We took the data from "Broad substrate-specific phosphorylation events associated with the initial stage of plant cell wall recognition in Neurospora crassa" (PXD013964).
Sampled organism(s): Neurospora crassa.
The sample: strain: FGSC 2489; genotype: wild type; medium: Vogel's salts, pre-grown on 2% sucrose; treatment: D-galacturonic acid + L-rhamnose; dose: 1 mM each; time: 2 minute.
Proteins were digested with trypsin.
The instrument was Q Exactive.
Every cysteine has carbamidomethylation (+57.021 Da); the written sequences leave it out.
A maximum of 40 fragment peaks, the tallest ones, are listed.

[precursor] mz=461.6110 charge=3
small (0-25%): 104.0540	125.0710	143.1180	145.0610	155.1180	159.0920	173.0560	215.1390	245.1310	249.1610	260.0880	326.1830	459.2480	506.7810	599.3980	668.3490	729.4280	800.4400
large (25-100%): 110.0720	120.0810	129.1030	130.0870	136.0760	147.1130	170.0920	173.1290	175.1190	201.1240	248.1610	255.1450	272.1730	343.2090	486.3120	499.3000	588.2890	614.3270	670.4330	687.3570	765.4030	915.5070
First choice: KLLMIAVDGVAPR (99%)
Monoisotopic mass: 1381.8115 Da
Precursor error: -0.3 ppm
Bonds covered: 8 of 12
Source protein: 5'-3' exoribonuclease 2 (exr-1, Q8WZX5)
Neutral mass: 1381.811 Da
What each peak is: 175.1190 [y1] | 272.1730 [y2] | 343.2090 [y3] | 499.3000 [y5] | 614.3270 [y6] | 486.3120 [b4] | 599.3980 [b5] | 670.4330 [b6] | 255.1450 [y2-NH3] | 326.1830 [y3-NH3] | 104.0540 [M immonium]